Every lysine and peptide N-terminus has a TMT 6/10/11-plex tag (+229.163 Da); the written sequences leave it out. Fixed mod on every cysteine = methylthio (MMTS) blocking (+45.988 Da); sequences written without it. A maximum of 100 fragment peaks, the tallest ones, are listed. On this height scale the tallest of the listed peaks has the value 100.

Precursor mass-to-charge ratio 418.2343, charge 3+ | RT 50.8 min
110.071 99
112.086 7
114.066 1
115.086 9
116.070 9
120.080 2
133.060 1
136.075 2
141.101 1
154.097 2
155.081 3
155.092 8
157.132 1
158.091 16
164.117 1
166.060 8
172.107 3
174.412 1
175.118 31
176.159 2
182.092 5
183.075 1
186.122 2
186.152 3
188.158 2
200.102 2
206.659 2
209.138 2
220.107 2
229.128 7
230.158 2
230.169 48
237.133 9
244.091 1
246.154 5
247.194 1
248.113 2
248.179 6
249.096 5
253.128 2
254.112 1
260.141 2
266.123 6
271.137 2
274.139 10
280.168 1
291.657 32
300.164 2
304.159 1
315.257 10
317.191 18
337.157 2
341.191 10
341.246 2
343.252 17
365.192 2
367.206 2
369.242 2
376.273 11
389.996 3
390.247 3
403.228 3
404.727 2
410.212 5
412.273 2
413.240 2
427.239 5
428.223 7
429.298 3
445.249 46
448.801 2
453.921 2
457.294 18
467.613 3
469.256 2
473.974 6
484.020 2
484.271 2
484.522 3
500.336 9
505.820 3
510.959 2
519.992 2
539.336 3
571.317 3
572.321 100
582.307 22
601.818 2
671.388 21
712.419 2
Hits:
#1 LNDVHQAAR	0.99
PTMs: only the fixed ones | Molecular formula: C50[13C]4H90N17[15N]O16 | Calculated mass: 1251.6887 Da | Mass error: -6.1 ppm | Explained intensity: 75% | Cleavages seen: 8 of 8 | From protein: Endoplasmic reticulum protein SC65 (P3h4, Q64375) | Residues: 312-320 | Stretches of unproven order: none
Fragment assignments:
572.321  b3
110.071  immonium H
230.169  intact tag
445.249  y4
291.657  y5^2
175.118  y1
582.307  y5
671.388  b4
317.191  y3
457.294  b2
343.252  b1
158.091  y1-17
315.257  a1
341.191  y6^2
237.133  internal-VH
428.223  y4-17
229.128  y2-17
112.086  immonium R-17
266.123  internal-HQ
246.154  y2
427.239  y4-18
172.107  internal-QA-28
429.298  a2
300.164  y3-17
200.102  internal-QA
365.192  internal-VHQ
404.727  b5^2
271.137  internal-QAA
209.138  internal-VH-28
337.157  internal-HQA

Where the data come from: Species in the dataset: Mus musculus and Rattus norvegicus. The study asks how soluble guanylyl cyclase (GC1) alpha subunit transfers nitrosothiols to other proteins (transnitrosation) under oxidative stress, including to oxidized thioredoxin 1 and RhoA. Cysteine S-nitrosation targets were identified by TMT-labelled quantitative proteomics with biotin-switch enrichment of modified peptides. Enzymatic digestion was performed using trypsin. Measurements were performed with Q Exactive HF as the instrument.